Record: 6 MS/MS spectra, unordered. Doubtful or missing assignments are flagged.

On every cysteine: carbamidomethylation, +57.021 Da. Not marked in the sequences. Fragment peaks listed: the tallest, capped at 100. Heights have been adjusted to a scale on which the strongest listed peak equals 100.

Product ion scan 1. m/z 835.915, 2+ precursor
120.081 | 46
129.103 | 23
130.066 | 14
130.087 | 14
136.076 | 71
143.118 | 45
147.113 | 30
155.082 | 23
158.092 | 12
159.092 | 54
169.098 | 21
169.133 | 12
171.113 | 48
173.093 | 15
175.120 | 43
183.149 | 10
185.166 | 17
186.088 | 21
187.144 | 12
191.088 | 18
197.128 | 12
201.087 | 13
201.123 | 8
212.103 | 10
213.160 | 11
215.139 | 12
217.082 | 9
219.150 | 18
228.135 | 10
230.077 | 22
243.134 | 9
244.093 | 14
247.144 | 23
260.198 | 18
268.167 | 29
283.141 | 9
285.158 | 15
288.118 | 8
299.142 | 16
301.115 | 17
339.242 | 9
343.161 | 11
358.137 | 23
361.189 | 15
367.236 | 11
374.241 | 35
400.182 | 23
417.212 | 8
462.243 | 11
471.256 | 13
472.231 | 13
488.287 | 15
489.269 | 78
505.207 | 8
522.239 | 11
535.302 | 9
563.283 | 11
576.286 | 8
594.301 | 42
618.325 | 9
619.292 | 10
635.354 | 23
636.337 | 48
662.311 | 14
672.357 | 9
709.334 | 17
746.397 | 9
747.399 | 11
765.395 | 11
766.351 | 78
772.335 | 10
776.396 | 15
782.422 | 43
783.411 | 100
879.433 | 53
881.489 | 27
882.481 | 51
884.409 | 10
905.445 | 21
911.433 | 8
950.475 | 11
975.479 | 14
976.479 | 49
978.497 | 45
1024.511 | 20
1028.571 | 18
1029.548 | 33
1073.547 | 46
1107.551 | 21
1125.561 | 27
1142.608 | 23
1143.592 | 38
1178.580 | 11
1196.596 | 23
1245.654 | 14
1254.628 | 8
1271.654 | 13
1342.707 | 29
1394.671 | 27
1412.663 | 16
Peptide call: VANDQNFVFFN[Deamidated]NLK (65%) / VANDQN[Deamidated]FVFFNNLK (25%)
Ions assigned under the best match: 783.411 (y(6)); 489.269 (y(4)); 882.481 (y(7)); 636.337 (y(5)); 171.113 (b(2)); 120.081 (imm. F); 143.118 (a(2)); 1143.592 (y(9)); 374.241 (y(3)); 1029.548 (y(8)); 147.113 (y(1)); 358.137 (internal-NDQ); 400.182 (b(4)); 129.103 (y(1)-18); 260.198 (y(2)); 301.115 (internal-AND); 285.158 (b(3)); 361.189 (internal-NFV); 130.087 (y(1)-17); 1271.654 (y(10)); 471.256 (y(4)-18); 343.161 (internal-N[Deamidated]NL); 772.335 (b(7)-17); 505.207 (internal-DQNF); 1254.628 (y(10)-17)

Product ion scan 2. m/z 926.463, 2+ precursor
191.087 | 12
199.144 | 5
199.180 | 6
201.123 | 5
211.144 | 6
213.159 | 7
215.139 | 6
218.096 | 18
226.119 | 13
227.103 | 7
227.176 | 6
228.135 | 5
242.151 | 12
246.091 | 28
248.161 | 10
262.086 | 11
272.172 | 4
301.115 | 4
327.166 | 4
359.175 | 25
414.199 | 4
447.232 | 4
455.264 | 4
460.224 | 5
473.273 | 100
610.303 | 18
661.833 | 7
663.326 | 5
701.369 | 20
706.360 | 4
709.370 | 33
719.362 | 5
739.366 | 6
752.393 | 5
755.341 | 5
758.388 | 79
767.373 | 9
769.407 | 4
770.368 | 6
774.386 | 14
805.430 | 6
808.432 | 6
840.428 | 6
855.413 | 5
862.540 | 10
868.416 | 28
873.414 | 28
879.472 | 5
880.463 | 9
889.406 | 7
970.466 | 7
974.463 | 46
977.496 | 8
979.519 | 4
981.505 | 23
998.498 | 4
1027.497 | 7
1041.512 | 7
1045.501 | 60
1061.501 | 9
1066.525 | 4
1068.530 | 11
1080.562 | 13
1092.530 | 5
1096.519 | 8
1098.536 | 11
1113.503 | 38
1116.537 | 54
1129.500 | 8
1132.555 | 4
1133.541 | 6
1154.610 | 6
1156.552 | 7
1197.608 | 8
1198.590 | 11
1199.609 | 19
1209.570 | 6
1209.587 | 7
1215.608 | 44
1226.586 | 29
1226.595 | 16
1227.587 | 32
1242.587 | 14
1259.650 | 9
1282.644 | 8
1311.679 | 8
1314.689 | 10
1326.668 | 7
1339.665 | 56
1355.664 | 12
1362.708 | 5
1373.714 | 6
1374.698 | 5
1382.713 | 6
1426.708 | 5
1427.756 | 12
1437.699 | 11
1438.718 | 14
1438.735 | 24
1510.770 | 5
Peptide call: LQGDPLADATVTAM[Oxidation]FER at M+1 (35%) / anything else (65%)
Ions assigned: 1227.587 (y(11)); 242.151 (b(2)); 1437.699 (y(13)); 1041.512 (y(9)); 1156.552 (y(10)); 661.833 (y(12)-18^2); 970.466 (y(8)); 1373.714 (y(13)-64); 770.368 (y(6)); 1209.570 (y(11)-18); 805.430 (y(7)-64); 719.362 (y(13)^2); 414.199 (b(4)); 706.360 (y(6)-64)

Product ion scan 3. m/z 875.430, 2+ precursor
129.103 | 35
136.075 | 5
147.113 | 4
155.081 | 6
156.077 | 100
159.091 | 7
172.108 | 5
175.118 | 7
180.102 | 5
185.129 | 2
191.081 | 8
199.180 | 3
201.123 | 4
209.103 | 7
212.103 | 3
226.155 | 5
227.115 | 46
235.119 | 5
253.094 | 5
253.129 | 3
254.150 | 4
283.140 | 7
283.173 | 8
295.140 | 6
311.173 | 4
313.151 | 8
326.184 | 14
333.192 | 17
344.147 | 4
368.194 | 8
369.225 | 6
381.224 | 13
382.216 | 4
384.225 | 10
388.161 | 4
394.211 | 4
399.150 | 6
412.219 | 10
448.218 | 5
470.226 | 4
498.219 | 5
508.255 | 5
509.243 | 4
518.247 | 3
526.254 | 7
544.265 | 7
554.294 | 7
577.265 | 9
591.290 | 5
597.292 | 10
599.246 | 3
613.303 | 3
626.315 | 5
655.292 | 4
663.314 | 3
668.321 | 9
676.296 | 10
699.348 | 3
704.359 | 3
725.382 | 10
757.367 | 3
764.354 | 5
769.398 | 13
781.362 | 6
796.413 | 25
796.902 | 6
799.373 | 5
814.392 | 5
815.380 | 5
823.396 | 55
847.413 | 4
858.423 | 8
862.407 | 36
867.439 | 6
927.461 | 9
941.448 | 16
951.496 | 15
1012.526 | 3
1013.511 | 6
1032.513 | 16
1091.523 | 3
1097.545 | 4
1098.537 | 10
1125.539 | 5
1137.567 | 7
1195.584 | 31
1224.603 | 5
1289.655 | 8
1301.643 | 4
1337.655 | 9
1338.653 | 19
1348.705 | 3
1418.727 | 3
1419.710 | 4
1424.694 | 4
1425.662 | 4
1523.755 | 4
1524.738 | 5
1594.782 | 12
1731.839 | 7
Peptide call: TGPGVNSWKPGDEVVAH (99%)
Modified residues: none
Formula: C77H116N22O25
Calculated mass: 1748.8482 Da
Residues whose order the peaks leave open: T1-G4, P10-D12
Ions assigned: 156.077 (y(1)); 823.396 (y(8)); 227.115 (y(2)); 1338.653 (y(12)); 951.496 (y(9)); 326.184 (y(3)); 1594.782 (b(16)); 597.292 (internal-PGDEVV); 384.225 (a(5)); 412.219 (b(5)); 927.461 (b(9)); 368.194 (internal-PGVN); 313.151 (b(4)); 159.091 (imm. W); 526.254 (b(6)); 554.294 (y(5)); 1137.567 (y(10)); 209.103 (y(2)-18); 295.140 (b(4)-18); 781.362 (b(8)-18); 399.150 (internal-PGDE); 508.255 (b(6)-18); 498.219 (internal-PGDEV); 799.373 (b(8)); 1224.603 (y(11)); 254.150 (internal-PGV); 394.211 (b(5)-18); 344.147 (internal-DEV); 388.161 (internal-NSW); 311.173 (internal-GPGV); 509.243 (b(6)-17); 1424.694 (b(14)); 1523.755 (b(15)); 1419.710 (y(13)-18); 212.103 (internal-GPG); 613.303 (b(7)); 663.314 (b(13)^2)

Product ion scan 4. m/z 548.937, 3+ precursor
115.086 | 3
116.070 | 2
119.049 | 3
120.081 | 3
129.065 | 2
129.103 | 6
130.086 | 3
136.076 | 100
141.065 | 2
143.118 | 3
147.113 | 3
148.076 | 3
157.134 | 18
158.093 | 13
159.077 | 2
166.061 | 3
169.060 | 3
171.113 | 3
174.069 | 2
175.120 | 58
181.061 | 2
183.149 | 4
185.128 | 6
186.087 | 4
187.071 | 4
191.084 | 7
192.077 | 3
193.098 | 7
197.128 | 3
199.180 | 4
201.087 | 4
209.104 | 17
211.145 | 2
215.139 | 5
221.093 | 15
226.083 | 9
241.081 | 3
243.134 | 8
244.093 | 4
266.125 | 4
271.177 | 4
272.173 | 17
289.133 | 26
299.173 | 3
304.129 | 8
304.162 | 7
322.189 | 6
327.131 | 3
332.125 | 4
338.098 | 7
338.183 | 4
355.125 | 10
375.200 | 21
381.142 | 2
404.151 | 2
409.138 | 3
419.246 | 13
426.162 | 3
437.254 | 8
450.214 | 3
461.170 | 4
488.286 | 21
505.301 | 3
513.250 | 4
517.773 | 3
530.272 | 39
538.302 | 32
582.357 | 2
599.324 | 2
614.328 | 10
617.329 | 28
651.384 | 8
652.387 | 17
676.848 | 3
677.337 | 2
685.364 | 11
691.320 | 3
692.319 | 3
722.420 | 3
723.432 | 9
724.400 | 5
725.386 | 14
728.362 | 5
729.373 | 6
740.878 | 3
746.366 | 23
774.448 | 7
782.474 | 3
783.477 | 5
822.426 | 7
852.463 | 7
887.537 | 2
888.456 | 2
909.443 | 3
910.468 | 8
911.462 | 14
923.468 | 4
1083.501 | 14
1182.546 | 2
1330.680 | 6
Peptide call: YGAGLVCTHAGGVEPR at M+1 (99%)
Modified residues: only the fixed ones
Formula: C70H110N22O22S
Calculated mass: 1642.7886 Da
Residues whose order the peaks leave open: G4-V6, G11-E14
Ions assigned: 136.076 (imm. Y); 175.120 (y(1)); 272.173 (y(2)); 221.093 (b(2)); 1083.501 (y(10)); 158.093 (y(1)-17); 685.364 (y(7)); 614.328 (y(6)); 822.426 (y(8)); 193.098 (a(2)); 266.125 (internal-HAG); 186.087 (internal-GAG); 923.468 (y(9)); 299.173 (internal-GAGL); 740.878 (y(15)^2); 676.848 (y(13)^2)

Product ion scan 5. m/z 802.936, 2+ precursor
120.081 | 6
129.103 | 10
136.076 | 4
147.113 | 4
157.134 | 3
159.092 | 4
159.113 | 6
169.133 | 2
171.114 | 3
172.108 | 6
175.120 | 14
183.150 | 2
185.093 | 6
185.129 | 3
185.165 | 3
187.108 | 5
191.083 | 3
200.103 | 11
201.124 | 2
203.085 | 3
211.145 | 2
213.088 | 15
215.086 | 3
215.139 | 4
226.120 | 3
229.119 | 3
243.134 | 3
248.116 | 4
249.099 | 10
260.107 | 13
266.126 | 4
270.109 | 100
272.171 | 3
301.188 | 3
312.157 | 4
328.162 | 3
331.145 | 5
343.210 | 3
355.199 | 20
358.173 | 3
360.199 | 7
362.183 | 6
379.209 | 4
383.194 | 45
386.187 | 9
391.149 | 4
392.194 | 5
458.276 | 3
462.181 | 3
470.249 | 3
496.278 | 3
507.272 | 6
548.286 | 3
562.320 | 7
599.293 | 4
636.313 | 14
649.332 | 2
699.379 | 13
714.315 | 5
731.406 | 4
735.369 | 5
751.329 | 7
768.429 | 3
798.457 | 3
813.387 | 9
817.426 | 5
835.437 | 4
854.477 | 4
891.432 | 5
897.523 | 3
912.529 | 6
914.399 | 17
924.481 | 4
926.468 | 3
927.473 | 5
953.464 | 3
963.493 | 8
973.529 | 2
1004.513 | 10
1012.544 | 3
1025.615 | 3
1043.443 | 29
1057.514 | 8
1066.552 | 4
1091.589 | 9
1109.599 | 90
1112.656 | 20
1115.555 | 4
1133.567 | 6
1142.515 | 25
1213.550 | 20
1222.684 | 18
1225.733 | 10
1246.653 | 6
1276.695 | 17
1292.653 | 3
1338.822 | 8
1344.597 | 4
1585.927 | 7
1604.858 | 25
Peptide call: [Delta:H(2)C(2)]-DAGLLPDVVHTSVQK (85%) / anything else (15%)
Modified residues: an acetaldehyde adduct on the N-terminus
Calculated mass: 1603.8570 Da
Residues whose order the peaks leave open: D1-A2, T11-Q14
Ions assigned: 270.109 (b(3)); 1109.599 (y(10)); 383.194 (b(4)); 355.199 (a(4)); 1222.684 (y(11)); 213.088 (b(2)); 699.379 (y(6)); 129.103 (y(1)-18); 1091.589 (y(10)-18); 562.320 (y(5)); 185.093 (a(2)); 147.113 (y(1)); 312.157 (internal-PDV); 897.523 (y(8)); 798.457 (y(7)); 548.286 (internal-PDVVH); 1012.544 (y(9)); 496.278 (b(5)); 649.332 (internal-PDVVHT)

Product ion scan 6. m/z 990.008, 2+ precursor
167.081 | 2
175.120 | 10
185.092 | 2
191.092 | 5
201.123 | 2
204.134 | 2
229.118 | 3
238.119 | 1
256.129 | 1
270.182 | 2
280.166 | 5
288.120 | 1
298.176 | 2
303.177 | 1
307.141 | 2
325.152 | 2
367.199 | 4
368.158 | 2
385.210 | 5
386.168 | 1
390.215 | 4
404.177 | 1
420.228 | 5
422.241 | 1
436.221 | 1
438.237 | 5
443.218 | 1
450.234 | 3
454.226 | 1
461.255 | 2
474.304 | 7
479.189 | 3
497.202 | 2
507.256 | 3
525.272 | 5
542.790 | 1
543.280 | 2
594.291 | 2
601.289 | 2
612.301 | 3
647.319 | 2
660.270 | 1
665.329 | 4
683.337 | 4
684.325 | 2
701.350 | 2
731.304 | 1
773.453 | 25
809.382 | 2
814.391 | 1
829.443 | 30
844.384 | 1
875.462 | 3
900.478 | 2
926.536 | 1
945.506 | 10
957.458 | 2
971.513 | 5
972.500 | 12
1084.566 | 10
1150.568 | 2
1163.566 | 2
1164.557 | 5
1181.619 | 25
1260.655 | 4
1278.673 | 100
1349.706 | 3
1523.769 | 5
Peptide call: SAPSISSAPPPSAPPASSVSGK (90%)
Modified residues: none
Formula: C85H139N23O31
Calculated mass: 1978.0007 Da
Residues whose order the peaks leave open: S1-P3, S4-I5, P11-S12, P14-S20, G21-K22
Ions assigned: 1278.673 (y(14)); 829.443 (y(9)); 1181.619 (y(13)); 1084.566 (y(12)); 438.237 (b(5)-18); 525.272 (b(6)-18); 280.166 (internal-PSI-18); 385.210 (internal-PSIS); 1523.769 (y(17)); 683.337 (b(8)-18); 1260.655 (y(14)-18); 612.301 (b(7)-18); 450.234 (internal-PPPSA); 1349.706 (y(15)); 185.092 (internal-PS); 298.176 (internal-PSI); 1150.568 (b(13)); 543.280 (b(6)); 900.478 (y(10)); 701.350 (b(8)); 325.152 (b(4)-18); 201.123 (internal-SI); 167.081 (internal-PS-18); 204.134 (y(2)); 238.119 (b(3)-18); 256.129 (b(3)); 542.790 (y(12)^2)

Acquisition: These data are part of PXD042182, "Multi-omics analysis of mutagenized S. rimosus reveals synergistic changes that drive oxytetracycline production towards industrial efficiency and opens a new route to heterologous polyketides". Origin (species): Streptomyces rimosus subsp. rimosus. Proteins were subjected to digestion with trypsin. Instrument: Q Exactive HF. These are deconvoluted peaks, so an ion of higher charge, the precursor included, can appear at its 1+ m/z.